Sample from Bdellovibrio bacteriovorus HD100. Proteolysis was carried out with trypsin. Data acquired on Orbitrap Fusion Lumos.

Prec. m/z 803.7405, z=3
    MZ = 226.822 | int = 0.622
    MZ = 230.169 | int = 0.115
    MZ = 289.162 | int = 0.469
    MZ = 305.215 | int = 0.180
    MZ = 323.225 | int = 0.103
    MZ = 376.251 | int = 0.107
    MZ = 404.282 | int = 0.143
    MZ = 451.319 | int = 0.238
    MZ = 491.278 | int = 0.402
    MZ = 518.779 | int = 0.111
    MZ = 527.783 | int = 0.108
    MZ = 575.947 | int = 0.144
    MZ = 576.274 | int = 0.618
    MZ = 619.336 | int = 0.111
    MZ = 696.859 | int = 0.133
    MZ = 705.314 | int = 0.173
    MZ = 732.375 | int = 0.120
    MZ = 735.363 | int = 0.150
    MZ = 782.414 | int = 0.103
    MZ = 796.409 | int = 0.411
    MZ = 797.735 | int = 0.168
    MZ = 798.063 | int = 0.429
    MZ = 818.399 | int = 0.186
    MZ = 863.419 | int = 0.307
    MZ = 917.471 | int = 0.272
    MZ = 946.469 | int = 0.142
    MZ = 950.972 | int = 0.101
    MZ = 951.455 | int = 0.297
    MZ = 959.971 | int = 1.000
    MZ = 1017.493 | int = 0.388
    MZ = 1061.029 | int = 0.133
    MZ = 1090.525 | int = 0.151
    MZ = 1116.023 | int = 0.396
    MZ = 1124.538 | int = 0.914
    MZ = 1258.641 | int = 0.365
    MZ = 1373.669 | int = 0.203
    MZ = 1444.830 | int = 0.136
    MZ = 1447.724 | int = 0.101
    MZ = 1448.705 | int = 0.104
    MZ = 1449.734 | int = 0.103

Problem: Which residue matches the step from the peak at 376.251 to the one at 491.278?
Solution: Peak-to-peak difference 115.027; matches aspartate (D), residue mass 115.027.

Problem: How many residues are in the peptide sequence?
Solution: It has 18 residues.

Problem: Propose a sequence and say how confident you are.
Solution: (+304.21)-ADQNFRDLQAQLEGTENR
Assignment confidence: secure

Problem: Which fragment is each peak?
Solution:
959.97 y16²⁺
576.27 y5
289.16 y2
798.06 prec-NH3³⁺
796.41 b11²⁺
491.28 b2
1017.49 y9
1258.64 y11
863.42 b5-NH3
951.46 y16-NH3²⁺
917.47 b13²⁺
1373.67 y12
818.40 y7
305.22 intact tag
705.31 y6
797.74 prec-H2O³⁺
946.47 y8
1061.03 b16²⁺
696.86 b9²⁺
732.38 b10²⁺
518.78 b6²⁺
619.34 b3
376.25 b1
950.97 y16-H2O²⁺

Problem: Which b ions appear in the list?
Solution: b1, b2, b3, b6, b9, b10, b11, b13 and b16.

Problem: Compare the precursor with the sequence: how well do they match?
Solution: From the calculated m/z, 803.7408, an error of -0.3 ppm follows.

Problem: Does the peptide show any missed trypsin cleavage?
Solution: Cleavage was missed after R6, for a total of 1.

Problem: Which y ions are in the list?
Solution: y2, y5, y6, y7, y8, y9, y11, y12 and y16.